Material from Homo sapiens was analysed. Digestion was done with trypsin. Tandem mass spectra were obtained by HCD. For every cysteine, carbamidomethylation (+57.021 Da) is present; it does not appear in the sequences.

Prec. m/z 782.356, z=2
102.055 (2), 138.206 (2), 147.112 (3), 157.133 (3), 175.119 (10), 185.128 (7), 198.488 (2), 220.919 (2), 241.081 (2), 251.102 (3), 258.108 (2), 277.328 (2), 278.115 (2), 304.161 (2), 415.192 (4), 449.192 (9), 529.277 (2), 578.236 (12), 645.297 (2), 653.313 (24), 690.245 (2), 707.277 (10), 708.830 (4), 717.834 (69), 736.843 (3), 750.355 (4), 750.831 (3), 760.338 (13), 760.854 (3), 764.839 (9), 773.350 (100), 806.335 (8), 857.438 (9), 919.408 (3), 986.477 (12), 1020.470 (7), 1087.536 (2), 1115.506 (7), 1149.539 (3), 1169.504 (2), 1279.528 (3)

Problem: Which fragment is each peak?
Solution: y1+ at 175.119 | y3+ at 449.192 | y4+ at 578.236 | y5+ at 707.277 | y6+ at 806.335 | y8+ at 1020.470 | y9+ at 1149.539 | y10++ at 653.313 | y11++ at 717.834 | b3+ at 415.192 | b7+ at 857.438 | b8+ at 986.477 | b9+ at 1115.506 | y5-NH3+ at 690.245 | y11-H2O++ at 708.830 | b2-H2O+ at 241.081 | a1+ at 102.055 | precursor-H2O++ at 773.350

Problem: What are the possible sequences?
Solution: {"EERETLVEECNR": 0.99}

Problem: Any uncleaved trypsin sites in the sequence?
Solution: 1 altogether: after R3.